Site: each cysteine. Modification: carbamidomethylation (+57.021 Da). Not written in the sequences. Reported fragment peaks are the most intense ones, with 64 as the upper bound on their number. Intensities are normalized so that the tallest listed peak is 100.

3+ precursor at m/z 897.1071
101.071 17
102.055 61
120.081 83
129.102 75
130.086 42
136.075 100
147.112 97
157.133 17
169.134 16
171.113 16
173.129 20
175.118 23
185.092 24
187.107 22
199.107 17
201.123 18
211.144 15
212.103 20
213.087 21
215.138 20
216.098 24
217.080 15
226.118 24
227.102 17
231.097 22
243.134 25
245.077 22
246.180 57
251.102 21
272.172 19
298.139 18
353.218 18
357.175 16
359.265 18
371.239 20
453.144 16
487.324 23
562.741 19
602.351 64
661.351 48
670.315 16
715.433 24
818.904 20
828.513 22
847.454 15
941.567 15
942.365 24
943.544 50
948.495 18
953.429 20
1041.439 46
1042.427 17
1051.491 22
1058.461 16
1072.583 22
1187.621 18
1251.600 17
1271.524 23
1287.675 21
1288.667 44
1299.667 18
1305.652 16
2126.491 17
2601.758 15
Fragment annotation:
m/z 101.071: a1
m/z 102.055: immonium E
m/z 129.102: y1-H2O
m/z 130.086: y1-NH3
m/z 147.112: y1
m/z 246.180: y2
m/z 357.175: internal-LDQ
m/z 359.265: y3
m/z 487.324: y4
m/z 602.351: y5
m/z 715.433: y6
m/z 828.513: y7
m/z 942.365: b8-NH3
m/z 943.544: y8
m/z 1041.439: b9-NH3
m/z 1058.461: b9
m/z 1072.583: y9
m/z 1271.524: b11-NH3
m/z 1287.675: y11
m/z 1288.667: y11 M+1
Peptide matches: {"QEDKDDLDVTELTNEDLLDQLVK at M+1": "45%", "QEDKDDLDVTELTN(+0.98)EDLLDQLVK": "40%"}
The extra dalton could be deamidation or an isotope peak.
Species: Homo sapiens

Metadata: The sample was prepared from Homo sapiens. Sample conditions: method: strong cation exchange fractionation; extract: strong cation exchange peptide fraction; fraction: SCX fraction 3. Protease for the digest: trypsin. Peptide fragmentation: HCD.